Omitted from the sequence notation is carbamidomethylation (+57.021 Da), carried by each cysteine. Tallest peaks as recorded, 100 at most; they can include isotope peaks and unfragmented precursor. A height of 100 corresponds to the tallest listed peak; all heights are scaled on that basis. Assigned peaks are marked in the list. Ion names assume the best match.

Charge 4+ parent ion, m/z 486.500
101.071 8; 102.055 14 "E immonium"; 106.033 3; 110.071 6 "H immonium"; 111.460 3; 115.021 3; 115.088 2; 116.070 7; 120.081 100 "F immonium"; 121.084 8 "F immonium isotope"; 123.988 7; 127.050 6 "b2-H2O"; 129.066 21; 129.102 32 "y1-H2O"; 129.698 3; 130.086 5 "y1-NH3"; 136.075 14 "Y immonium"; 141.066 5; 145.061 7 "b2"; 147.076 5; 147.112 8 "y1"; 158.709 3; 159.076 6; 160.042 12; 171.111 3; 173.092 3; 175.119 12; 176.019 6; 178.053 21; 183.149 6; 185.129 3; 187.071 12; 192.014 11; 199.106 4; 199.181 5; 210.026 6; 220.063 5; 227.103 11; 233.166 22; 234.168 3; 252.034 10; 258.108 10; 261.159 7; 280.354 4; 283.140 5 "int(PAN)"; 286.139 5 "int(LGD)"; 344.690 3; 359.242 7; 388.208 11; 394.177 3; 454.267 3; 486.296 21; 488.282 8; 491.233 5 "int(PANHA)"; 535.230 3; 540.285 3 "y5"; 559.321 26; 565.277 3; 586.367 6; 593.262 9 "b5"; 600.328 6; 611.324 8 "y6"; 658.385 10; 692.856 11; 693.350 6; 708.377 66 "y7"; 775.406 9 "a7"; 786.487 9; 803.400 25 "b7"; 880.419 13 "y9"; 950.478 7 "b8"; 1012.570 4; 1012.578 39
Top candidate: SGYREPLFLGDPANHAAK, high, 99%
Modified residues: none
Chemical formula: C87H131N25O26
Matched intensity: 45%
Backbone bonds with an ion: 9 of 17
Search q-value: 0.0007
Neutral mass: 1941.971 Da
Stretches of unproven order: S1-G2, Y3-E5, P6-L7, G10-D11, N14-A17

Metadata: Proteins were cut into peptides with trypsin. Recorded on Orbitrap Fusion. These are deconvoluted peaks, so an ion of higher charge, the precursor included, can appear at its 1+ m/z.